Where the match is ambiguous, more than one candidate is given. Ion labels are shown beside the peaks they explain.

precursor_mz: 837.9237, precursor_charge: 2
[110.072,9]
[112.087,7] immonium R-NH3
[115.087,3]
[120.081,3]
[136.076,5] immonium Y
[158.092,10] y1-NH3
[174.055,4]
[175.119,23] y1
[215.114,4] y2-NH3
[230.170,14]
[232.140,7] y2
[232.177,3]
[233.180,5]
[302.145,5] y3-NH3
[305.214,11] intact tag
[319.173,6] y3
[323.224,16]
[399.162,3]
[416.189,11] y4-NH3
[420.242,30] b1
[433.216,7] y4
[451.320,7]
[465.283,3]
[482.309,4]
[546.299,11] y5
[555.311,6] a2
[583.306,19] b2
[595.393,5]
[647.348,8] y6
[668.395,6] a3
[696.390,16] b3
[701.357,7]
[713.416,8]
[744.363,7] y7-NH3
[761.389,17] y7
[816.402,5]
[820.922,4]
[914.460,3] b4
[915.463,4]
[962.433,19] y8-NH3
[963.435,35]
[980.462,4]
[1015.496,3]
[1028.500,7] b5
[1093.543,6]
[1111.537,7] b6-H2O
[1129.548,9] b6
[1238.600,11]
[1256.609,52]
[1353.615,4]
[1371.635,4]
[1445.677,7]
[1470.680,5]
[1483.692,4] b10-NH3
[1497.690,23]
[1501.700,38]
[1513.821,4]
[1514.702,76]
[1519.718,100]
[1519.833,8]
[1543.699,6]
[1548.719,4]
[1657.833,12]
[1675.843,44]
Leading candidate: [TMTpro]-DYIW[Dioxidation]NTLNSGR
Est. probability: 0.90
Could also be: n/a
Mods: a TMTpro tag on the N-terminus and dioxidation on W4 | Formula: C67[13C]7H112N18[15N]2O24 | Theoretical neutral mass: 1673.8334 Da | Share of listed intensity explained: 32% | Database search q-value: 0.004 | Protein: Citrate synthase, mitochondrial (CS, O75390) | Observed mass: 1673.833 Da | Order taken from the database: none

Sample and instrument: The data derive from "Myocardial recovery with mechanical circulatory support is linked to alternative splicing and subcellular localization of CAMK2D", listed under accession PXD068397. The sample analysed here came from Homo sapiens. Protein digestion was performed with trypsin. Spectra were acquired on Q Exactive HF-X. Where isotope peaks gave a fragment's charge, it was converted to its singly charged m/z.